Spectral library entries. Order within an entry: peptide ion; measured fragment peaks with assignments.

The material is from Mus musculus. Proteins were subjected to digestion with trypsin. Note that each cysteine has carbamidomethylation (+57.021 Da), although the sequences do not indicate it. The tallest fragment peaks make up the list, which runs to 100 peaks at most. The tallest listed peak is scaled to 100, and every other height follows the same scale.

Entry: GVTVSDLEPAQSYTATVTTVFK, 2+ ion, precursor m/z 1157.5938
120.081 / 3% (Imm-F)
126.055 / 8%
129.102 / 9% (a2)
136.075 / 3% (Imm-Y)
138.055 / 18%
144.065 / 3%
147.112 / 4% (y1)
157.096 / 5% (b2)
163.059 / 3%
168.065 / 7%
173.128 / 6% (int(VT-CO))
175.119 / 3%
183.112 / 3% (int(VT-H2O))
186.076 / 8%
201.124 / 10% (int(VT))
204.086 / 19%
240.134 / 19% (b3-H2O)
243.133 / 5% (int(LE))
258.144 / 21% (b3)
288.156 / 4% (int(TVS))
294.181 / 11% (y2)
297.155 / 9% (int(PAQ))
300.155 / 3%
311.207 / 4%
316.149 / 4% (int(SDL))
327.167 / 3%
339.202 / 16% (b4-H2O)
357.213 / 7% (b4)
366.138 / 3%
369.175 / 3%
385.170 / 5%
393.249 / 3% (y3)
403.181 / 8% (int(TVSD))
424.183 / 3%
426.235 / 3% (b5-H2O)
444.242 / 4% (b5)
445.192 / 8% (int(SDLE))
468.243 / 3%
494.302 / 6% (y4)
498.257 / 8%
502.214 / 3%
505.243 / 3%
516.267 / 3%
523.250 / 5%
537.266 / 3%
541.260 / 6% (b6-H2O)
544.260 / 4%
547.251 / 3% (int(PAQSY))
555.277 / 12%
559.270 / 4% (b6)
573.287 / 7%
583.273 / 4%
595.345 / 14% (y5)
601.282 / 4%
605.284 / 3%
627.300 / 6%
630.289 / 4%
644.356 / 4% (a7)
645.307 / 3%
648.300 / 4% (int(PAQSYT))
654.346 / 9% (b7-H2O)
666.305 / 5%
672.353 / 8% (b7)
684.319 / 19%
688.311 / 3%
694.416 / 7% (y6)
702.331 / 7%
719.336 / 3%
757.395 / 9% (y14²⁺)
765.372 / 3%
773.394 / 3%
783.387 / 11% (b8-H2O)
795.456 / 12% (y7)
801.396 / 8% (b8)
802.375 / 9%
820.374 / 4%
866.497 / 7% (y8)
883.431 / 3%
901.439 / 8%
919.455 / 4%
967.548 / 9% (y9)
1002.480 / 4%
1085.522 / 4%
1086.510 / 3%
1103.534 / 4%
1130.604 / 9% (y10)
1202.612 / 6%
1217.643 / 17% (y11)
1328.667 / 3% (y12-NH3)
1345.694 / 7% (y12)
1416.723 / 3% (y13)
1495.766 / 5% (y14-H2O)
1513.789 / 100% (y14)
1624.804 / 3% (y15-H2O)
1625.837 / 3%
1642.830 / 18% (y15)
1755.900 / 5% (y16)
1870.916 / 4% (y17)
1957.955 / 4% (y18)
1958.992 / 3%
How sure: 0.99

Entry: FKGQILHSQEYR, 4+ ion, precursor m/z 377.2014
101.071 / 3% (Imm-Q)
102.055 / 5% (Imm-E)
103.054 / 5%
104.053 / 3%
110.072 / 30% (Imm-H)
112.087 / 3% (Imm-R-NH3)
119.082 / 4%
120.081 / 58% (Imm-F)
129.066 / 5%
129.102 / 34%
130.086 / 4%
136.076 / 13% (Imm-Y)
147.113 / 7%
158.091 / 3% (y1-NH3)
166.061 / 5%
175.119 / 22% (y1)
186.087 / 5%
195.075 / 3%
197.128 / 25%
199.107 / 3%
199.181 / 5%
212.103 / 2%
217.130 / 3%
223.154 / 4%
225.122 / 3%
227.101 / 4%
230.112 / 3%
234.122 / 3%
234.145 / 2%
251.150 / 12%
254.147 / 2%
256.625 / 2%
258.143 / 4%
265.139 / 100%
273.133 / 2%
273.671 / 2%
276.167 / 4% (b2)
296.148 / 2%
299.170 / 2% (int(GQI))
301.129 / 7%
302.166 / 3%
303.177 / 16%
309.629 / 2%
321.154 / 3% (y2-NH3)
325.149 / 3%
331.198 / 5%
338.146 / 3%
338.183 / 21% (y2)
339.181 / 2%
350.218 / 2%
360.165 / 3%
361.196 / 3%
368.710 / 3%
382.244 / 5%
392.671 / 3%
401.185 / 6% (y6-H2O²⁺)
401.681 / 4% (y6-NH3²⁺)
410.190 / 12% (y6²⁺)
414.210 / 2%
430.548 / 2%
432.220 / 22%
436.222 / 3%
440.213 / 6%
441.894 / 3%
442.225 / 3%
444.221 / 2% (b4-NH3)
447.570 / 2%
447.900 / 5%
449.216 / 5% (y3-H2O)
453.573 / 3% (y11³⁺)
457.727 / 2% (y7-H2O²⁺)
458.221 / 2% (y7-NH3²⁺)
461.248 / 3% (b4)
462.239 / 3%
466.729 / 4% (y7²⁺)
467.227 / 6% (y3)
519.285 / 3%
523.327 / 2%
524.260 / 17%
526.248 / 3%
529.271 / 26%
532.279 / 2%
539.278 / 3%
560.242 / 3%
570.273 / 2%
573.269 / 2%
578.253 / 6% (y4-NH3)
579.277 / 2%
595.281 / 5% (y4)
607.303 / 2% (y10-NH3²⁺)
615.808 / 3% (y10²⁺)
635.287 / 4%
639.336 / 2%
647.274 / 4%
652.320 / 2%
664.304 / 2% (y5-H2O)
665.294 / 5% (y5-NH3)
682.314 / 17% (y5)
715.359 / 6%
819.378 / 5% (y6)
How sure: 0.99

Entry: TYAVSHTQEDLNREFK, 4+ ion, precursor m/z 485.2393
101.071 / 10% (Imm-Q)
102.055 / 4% (Imm-E)
110.072 / 14% (Imm-H)
120.081 / 14% (Imm-F)
129.102 / 22% (y1-H2O)
130.086 / 11% (y1-NH3)
133.043 / 6%
136.076 / 50% (Imm-Y)
143.118 / 32% (int(AV-CO))
144.081 / 32%
147.113 / 17% (y1)
159.090 / 2%
170.059 / 2%
171.091 / 2%
171.111 / 13% (int(AV))
174.090 / 3%
175.119 / 9%
182.059 / 3%
192.101 / 8%
193.097 / 9%
197.102 / 4% (int(SH-CO))
197.126 / 5%
207.113 / 9% (int(YA-CO))
208.070 / 3%
213.068 / 2%
219.111 / 3%
225.098 / 20% (int(SH))
227.100 / 3%
227.175 / 3%
230.112 / 3% (int(TQ))
235.107 / 7% (int(YA))
237.123 / 100% (a2)
239.112 / 4% (int(HT))
242.150 / 6%
244.091 / 3%
265.118 / 11% (b2)
283.142 / 2%
294.181 / 13% (y2)
297.155 / 3%
308.125 / 5%
315.130 / 6%
324.166 / 2% (int(VSH))
325.150 / 12%
326.142 / 3%
341.144 / 2%
358.169 / 2%
368.192 / 3%
386.165 / 11%
395.202 / 4% (int(AVSH))
396.188 / 3%
403.731 / 7% (y6²⁺)
440.157 / 9%
457.180 / 2%
466.890 / 3%
467.231 / 3%
468.149 / 3%
472.899 / 6% (y11³⁺)
495.908 / 9%
501.911 / 14% (y12³⁺)
534.933 / 7% (y13³⁺)
552.610 / 2%
553.264 / 2%
558.611 / 11% (y14³⁺)
562.260 / 3%
572.276 / 2%
580.786 / 3% (y9-H2O²⁺)
581.277 / 4% (y9-NH3²⁺)
589.790 / 2% (y9²⁺)
596.765 / 3%
605.771 / 5%
612.963 / 2% (y15³⁺)
619.296 / 4%
631.308 / 3% (y10-H2O²⁺)
635.792 / 3%
638.283 / 7%
640.318 / 18% (y10²⁺)
656.301 / 2%
679.307 / 4%
690.825 / 6%
693.359 / 6% (y5)
698.266 / 3%
699.843 / 9% (y11-H2O²⁺)
708.846 / 11% (y11²⁺)
725.833 / 2%
743.355 / 9% (y12-H2O²⁺)
752.362 / 24% (y12²⁺)
753.354 / 4%
793.380 / 3% (y13-NH3²⁺)
801.895 / 6% (y13²⁺)
806.452 / 7% (y6)
828.896 / 2% (y14-NH3²⁺)
837.403 / 2% (y14²⁺)
868.369 / 4%
921.471 / 4% (y7)
922.461 / 2%
986.446 / 3%
1050.516 / 5% (y8)
1178.573 / 3% (y9)
1279.626 / 9% (y10)
1280.614 / 3%
How sure: 0.99

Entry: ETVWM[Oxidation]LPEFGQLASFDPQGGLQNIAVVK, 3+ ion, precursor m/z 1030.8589
101.071 / 14% (Imm-Q)
115.087 / 10%
120.081 / 46% (Imm-F)
129.102 / 21% (y1-H2O)
130.086 / 20% (y1-NH3)
147.113 / 43% (y1)
159.091 / 20% (Imm-W)
169.098 / 6%
186.088 / 15% (int(GQ))
198.123 / 9% (int(PQ-CO))
207.113 / 8% (int(SF-CO))
213.087 / 19% (b2-H2O)
226.118 / 38% (int(PQ))
227.101 / 12% (int(PE))
228.134 / 7% (int(NI))
231.097 / 6% (b2)
235.108 / 8% (int(SF))
246.181 / 49% (y2)
253.097 / 9%
254.149 / 7%
258.144 / 10%
283.140 / 12% (int(PQG))
299.171 / 13% (int(GQL))
312.154 / 21% (b3-H2O)
330.166 / 12% (b3)
333.155 / 15% (int(FGQ))
334.121 / 19% (int(WM[Oxidation]))
345.250 / 23% (y3)
350.134 / 13% (int(SFD))
356.193 / 8% (int(LQN))
374.170 / 12% (int(PEF))
416.286 / 43% (y4)
421.172 / 10% (int(ASFD))
425.249 / 6%
431.191 / 7% (int(PEFG))
433.189 / 8% (int(VWM[Oxidation]))
447.204 / 13% (int(WM[Oxidation]L))
448.217 / 15%
498.235 / 20% (b4-H2O)
516.241 / 15% (b4)
529.371 / 10% (y5)
534.250 / 9%
555.333 / 8%
559.251 / 39% (int(PEFGQ))
572.269 / 6%
576.247 / 7%
581.301 / 12% (int(PQGGLQ))
583.323 / 7%
603.850 / 10% (y12-NH3²⁺)
612.360 / 83% (y12²⁺)
643.415 / 20% (y6)
644.311 / 6%
645.266 / 33% (b5-H2O)
655.306 / 6%
663.278 / 23% (b5)
669.871 / 7% (y13²⁺)
672.335 / 34% (int(PEFGQL))
678.318 / 7%
694.354 / 10%
695.350 / 18%
696.333 / 7%
712.367 / 15% (b6-CH4SO)
726.347 / 7%
743.371 / 18%
748.369 / 10% (a6)
754.442 / 6% (y7-NH3)
758.352 / 26% (b6-H2O)
771.475 / 17% (y7)
776.364 / 36% (b6)
785.411 / 6%
791.408 / 7%
808.430 / 17%
812.387 / 8%
830.399 / 9%
879.469 / 10%
884.568 / 6%
941.585 / 16% (y9)
961.509 / 6%
977.468 / 6%
978.537 / 15%
998.600 / 63% (y10)
1002.460 / 13% (b8)
1074.500 / 7%
1075.484 / 6%
1077.606 / 10%
1092.498 / 28%
1109.629 / 8% (y11-NH3)
1126.666 / 10% (y11)
1149.546 / 11%
1158.583 / 8%
1205.573 / 6%
1206.607 / 9%
1223.711 / 100% (y12)
1334.616 / 13% (b11)
1338.737 / 25% (y13)
1485.821 / 7% (y14)
1486.812 / 8% (y14 M+1)
1572.840 / 10% (y15)
1573.843 / 14% (y15 M+1)
1644.870 / 8%
How sure: 0.99

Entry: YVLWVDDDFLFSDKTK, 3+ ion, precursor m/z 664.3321
110.072 / 1%
113.107 / 2%
119.049 / 3%
120.081 / 26% (Imm-F)
129.102 / 11% (y1-H2O)
130.065 / 5%
130.086 / 3% (y1-NH3)
132.081 / 5%
136.076 / 91% (Imm-Y)
141.102 / 26%
147.113 / 4% (y1)
159.092 / 20% (Imm-W)
170.060 / 2%
185.164 / 3% (int(VL-CO))
186.127 / 2%
187.086 / 10%
187.107 / 2% (int(VD-CO))
190.122 / 3%
213.138 / 2%
213.159 / 2% (int(VL))
215.103 / 4% (int(VD))
226.119 / 2%
230.150 / 2% (y2-H2O)
231.061 / 1% (int(DD))
233.165 / 3% (int(FL-CO))
235.144 / 100% (a2)
241.133 / 6%
244.129 / 2% (int(DK))
248.160 / 6% (y2)
255.149 / 1%
258.160 / 20% (int(WV-CO))
261.159 / 1% (int(FL))
263.107 / 2%
263.139 / 45% (b2)
269.129 / 1%
272.176 / 22% (int(LW-CO))
286.154 / 6% (int(WV))
300.171 / 33% (int(LW))
330.130 / 1% (int(VDD))
331.161 / 2% (int(SDK))
346.088 / 6% (int(DDD))
350.137 / 2% (int(FSD))
358.245 / 1% (y3-H2O)
363.190 / 2%
376.213 / 1%
376.266 / 6%
378.130 / 2% (int(DDF))
384.157 / 3%
399.241 / 4% (int(VLW))
401.180 / 1% (int(WVD))
432.206 / 1% (int(SDKT))
445.155 / 4% (int(VDDD))
465.165 / 2%
478.232 / 3% (int(FSDK))
491.211 / 2% (int(DDFL))
491.282 / 6% (y4)
493.157 / 6% (int(DDDF))
534.305 / 1% (a4)
560.309 / 1% (y5-H2O)
562.304 / 3% (b4)
564.225 / 1%
578.316 / 18% (y5)
579.310 / 2%
592.222 / 2%
606.238 / 4%
608.301 / 4% (y10²⁺)
614.216 / 3%
631.237 / 2%
692.359 / 1%
705.308 / 2%
706.340 / 2% (y12-H2O²⁺)
707.371 / 3% (y6-H2O)
715.345 / 15% (y12²⁺)
725.384 / 32% (y6)
753.315 / 2%
799.865 / 4% (y13-NH3²⁺)
800.378 / 3%
808.386 / 9% (y13²⁺)
838.465 / 17% (y7)
864.922 / 7% (y14²⁺)
891.396 / 2%
985.533 / 12% (y8)
1006.452 / 1% (b8)
1082.557 / 2% (y9-H2O)
1100.563 / 8% (y9)
1184.518 / 2%
1215.592 / 9% (y10)
1216.575 / 3%
1312.592 / 3%
1330.616 / 28% (y11)
1332.639 / 2%
1411.674 / 3% (y12-H2O)
1429.684 / 22% (y12)
1430.068 / 2%
How sure: 0.99